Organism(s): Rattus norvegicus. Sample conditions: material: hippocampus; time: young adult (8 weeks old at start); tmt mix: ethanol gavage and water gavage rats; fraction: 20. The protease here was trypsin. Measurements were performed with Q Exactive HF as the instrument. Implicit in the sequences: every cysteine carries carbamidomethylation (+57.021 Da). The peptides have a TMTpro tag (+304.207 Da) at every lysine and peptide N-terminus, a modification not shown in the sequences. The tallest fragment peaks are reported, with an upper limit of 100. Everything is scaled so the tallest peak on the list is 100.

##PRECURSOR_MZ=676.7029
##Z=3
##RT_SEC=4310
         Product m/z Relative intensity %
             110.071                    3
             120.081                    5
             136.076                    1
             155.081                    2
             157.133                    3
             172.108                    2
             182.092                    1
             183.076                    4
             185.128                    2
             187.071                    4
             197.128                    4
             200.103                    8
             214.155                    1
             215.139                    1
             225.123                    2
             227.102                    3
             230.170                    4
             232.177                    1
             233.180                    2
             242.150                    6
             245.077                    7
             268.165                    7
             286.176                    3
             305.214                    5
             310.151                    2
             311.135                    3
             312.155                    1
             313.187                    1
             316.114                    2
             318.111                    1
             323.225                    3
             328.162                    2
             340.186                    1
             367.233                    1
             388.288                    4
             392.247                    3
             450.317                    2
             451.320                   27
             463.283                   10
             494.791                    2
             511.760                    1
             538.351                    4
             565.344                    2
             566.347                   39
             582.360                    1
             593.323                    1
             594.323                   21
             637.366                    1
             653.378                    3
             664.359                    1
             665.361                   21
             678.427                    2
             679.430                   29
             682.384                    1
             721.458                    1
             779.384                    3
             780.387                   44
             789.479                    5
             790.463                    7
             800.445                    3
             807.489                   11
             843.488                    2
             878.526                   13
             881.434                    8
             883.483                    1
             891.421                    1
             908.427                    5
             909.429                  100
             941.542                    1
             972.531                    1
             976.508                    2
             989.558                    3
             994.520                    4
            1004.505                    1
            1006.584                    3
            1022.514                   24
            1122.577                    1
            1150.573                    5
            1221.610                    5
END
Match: SAMADEIQAQLDK (0.99)
Calculated mass: 2027.0854 Da
Error: +0.7 ppm
Explained intensity: 81%
Backbone bonds with an ion: 12 of 12
Neutral mass: 2027.087 Da
Stretches of unproven order: none
Ions assigned:
451.320  y1
566.347  y2
679.430  y3
807.489  y4
878.526  y5
1006.584  y6
392.247  b1
463.283  b2
594.323  b3
665.361  b4
780.387  b5
909.429  b6
1022.514  b7
1150.573  b8
1221.610  b9
789.479  y4-H2O
790.463  y4-NH3
989.558  y6-NH3
494.791  y6-H2O²⁺
891.421  b6-H2O
1004.505  b7-H2O
637.366  a4
881.434  a6
994.520  a7
1122.577  a8
172.108  internal QA-CO
187.071  internal AD
200.103  internal QA
214.155  internal IQ-CO
242.150  internal IQ
245.077  internal DE
313.187  internal IQA
316.114  internal ADE
318.111  internal MAD
328.162  internal QAQ
305.214  whole tag